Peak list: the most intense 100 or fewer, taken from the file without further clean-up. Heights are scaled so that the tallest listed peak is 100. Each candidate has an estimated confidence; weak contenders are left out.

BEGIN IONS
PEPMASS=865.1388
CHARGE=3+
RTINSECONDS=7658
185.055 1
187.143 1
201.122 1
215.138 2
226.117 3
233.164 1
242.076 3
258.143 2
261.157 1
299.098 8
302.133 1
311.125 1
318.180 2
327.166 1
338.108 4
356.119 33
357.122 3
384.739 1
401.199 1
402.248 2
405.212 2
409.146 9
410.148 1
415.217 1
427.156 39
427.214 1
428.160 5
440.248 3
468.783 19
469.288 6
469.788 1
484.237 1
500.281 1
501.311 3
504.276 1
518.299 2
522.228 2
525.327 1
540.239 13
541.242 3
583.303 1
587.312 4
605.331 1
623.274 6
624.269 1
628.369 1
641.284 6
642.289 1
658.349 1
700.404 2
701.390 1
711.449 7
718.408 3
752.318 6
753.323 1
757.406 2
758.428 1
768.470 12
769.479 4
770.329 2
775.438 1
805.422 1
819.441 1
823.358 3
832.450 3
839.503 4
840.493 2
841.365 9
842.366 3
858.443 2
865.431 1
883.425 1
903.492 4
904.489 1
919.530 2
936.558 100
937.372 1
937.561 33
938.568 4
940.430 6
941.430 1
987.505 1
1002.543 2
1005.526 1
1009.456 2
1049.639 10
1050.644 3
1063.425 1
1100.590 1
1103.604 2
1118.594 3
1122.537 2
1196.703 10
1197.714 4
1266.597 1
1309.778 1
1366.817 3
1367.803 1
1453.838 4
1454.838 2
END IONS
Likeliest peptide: SN(-17.03)GGGALTEAVSLSGLFIPAGPIVQVR
Chance of being right: 70%
Precursor neutral mass: 2592.395 Da
Peak annotations: y3 +QVR at 402.248 | y4 +V at 501.311 | y6 +PI at 711.449 | y7 +G at 768.470 | y7²⁺ at 384.739 | y8 +A at 839.503 | y9 +P at 936.558 | y9²⁺ at 468.783 | y10 +I at 1049.639 | y10²⁺ at 525.327 | y11 +F at 1196.703 | y13 +GL at 1366.817 | y14 +S at 1453.838 | b2 +SN(-17.03) at 185.055 | b3 +G at 242.076 | b4 +G at 299.098 | b5 +G at 356.119 | b6 +A at 427.156 | b7 +L at 540.239 | b8 +T at 641.284 | b9 +E at 770.329 | b10 +A at 841.365 | b11 +V at 940.430 | y9-NH3 at 919.530 | b5-H2O at 338.108 | b6-H2O at 409.146 | b7-H2O at 522.228 | b8-H2O at 623.274 | b9-H2O at 752.318 | b10-H2O at 823.358 | b12-H2O at 1009.456 | b13-H2O at 1122.537 | b15-H2O at 1266.597 | int. LT-CO at 187.143 | int. SL at 201.122 | int. LT at 215.138 | int. PAG at 226.117 | int. LF-CO at 233.164 | int. AVS at 258.143 | int. LF at 261.157 | int. TEA at 302.133 | int. GLF at 318.180 | int. TEAV at 401.199 | int. SGLF at 405.212 | int. ALTE at 415.217 | b5 13C at 357.122 | b6-H2O 13C at 410.148 | b6 13C at 428.160 | y9²⁺ 13C at 469.288 | y9²⁺ 13C2 at 469.788 | b7 13C at 541.242 | b8 13C at 642.289 | b9-H2O 13C at 753.323 | y7 13C at 769.479 | b10 13C at 842.366 | y9 13C at 937.561 | y9 13C2 at 938.568 | b11 13C at 941.430 | y10 13C at 1050.644 | y11 13C at 1197.714 | y14 13C at 1454.838

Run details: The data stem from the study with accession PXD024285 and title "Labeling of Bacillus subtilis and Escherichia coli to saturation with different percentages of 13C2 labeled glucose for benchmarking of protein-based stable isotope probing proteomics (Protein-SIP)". The study covers Escherichia coli and Bacillus subtilis subsp. subtilis 6051-HGW. Sample conditions: strain: K12; material: cells; medium: M9 minimal medium with glucose; treatment: glucose-2-13C labeling; dose: 0% 13C2 glucose (natural abundance). enzyme=trypsin. Note that the data were acquired on Q Exactive Plus with HCD fragmentation.